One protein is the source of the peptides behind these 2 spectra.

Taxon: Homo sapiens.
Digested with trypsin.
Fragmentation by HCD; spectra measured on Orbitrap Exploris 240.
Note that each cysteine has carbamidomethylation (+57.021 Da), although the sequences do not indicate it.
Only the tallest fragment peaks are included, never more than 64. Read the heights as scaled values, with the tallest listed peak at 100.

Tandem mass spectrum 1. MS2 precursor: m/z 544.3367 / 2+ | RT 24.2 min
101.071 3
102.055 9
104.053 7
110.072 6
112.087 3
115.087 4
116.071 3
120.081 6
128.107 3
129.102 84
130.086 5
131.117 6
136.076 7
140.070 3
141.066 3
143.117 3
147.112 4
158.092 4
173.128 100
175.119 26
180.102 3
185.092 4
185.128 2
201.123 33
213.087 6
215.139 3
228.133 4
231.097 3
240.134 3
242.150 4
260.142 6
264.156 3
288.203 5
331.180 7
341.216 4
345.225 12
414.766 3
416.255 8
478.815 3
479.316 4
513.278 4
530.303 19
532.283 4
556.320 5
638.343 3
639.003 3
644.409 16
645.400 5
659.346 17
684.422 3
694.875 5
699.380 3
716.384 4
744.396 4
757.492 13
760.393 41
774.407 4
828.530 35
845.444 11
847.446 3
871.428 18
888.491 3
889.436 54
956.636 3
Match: MKAIVEKLR
Chance of being right: 0.99
Competing matches: none
Peaks accounted for: 175.119: y1, 288.203: y2, 644.409: y5, 757.492: y6, 828.530: y7, 414.766: y7^2, 478.815: y8^2, 260.142: b2, 331.180: b3, 158.092: y1-NH3, 102.055: Imm-E, 104.053: Imm-M, 112.087: Imm-R-NH3

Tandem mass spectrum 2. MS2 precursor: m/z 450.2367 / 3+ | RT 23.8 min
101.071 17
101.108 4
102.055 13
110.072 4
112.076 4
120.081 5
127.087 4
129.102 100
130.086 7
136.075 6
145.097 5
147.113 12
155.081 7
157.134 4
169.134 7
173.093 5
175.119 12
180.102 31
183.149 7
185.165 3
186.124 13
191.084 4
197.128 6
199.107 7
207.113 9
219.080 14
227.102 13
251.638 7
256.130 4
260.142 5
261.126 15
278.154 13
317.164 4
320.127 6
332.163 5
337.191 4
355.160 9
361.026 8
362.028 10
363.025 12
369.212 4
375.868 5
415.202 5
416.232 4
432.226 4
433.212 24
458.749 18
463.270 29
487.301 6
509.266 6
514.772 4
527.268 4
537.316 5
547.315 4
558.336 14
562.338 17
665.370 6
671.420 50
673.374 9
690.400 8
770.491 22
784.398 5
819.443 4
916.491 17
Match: IM[Oxidation]ATPEQVGKMK
Chance of being right: 0.99
Competing matches: none
Peaks accounted for: 147.113: y1, 278.154: y2, 463.270: y4, 562.338: y5, 690.400: y6, 819.443: y7, 916.491: y8, 458.749: y8^2, 261.126: b2, 332.163: b3, 433.212: b4, 129.102: y1-H2O, 130.086: y1-NH3, 260.142: y2-H2O, 673.374: y6-NH3, 337.191: y6-NH3^2, 197.128: b2-CH4SO, 369.212: b4-CH4SO, 415.202: b4-H2O, 527.268: b10-H2O^2, 317.164: int. GKM, 320.127: int. M[Oxidation]AT, 355.160: int. PEQ, 416.232: int. VGKM, 101.071: Imm-Q, 101.108: Imm-K, 102.055: Imm-E

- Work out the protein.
  X-ray repair cross-complementing protein 6 (XRCC6, P12956).

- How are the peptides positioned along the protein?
  IMATPEQVGKMK (452-463), MKAIVEKLR (462-470).

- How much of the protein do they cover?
  Of 609 residues, they cover 19 (3%).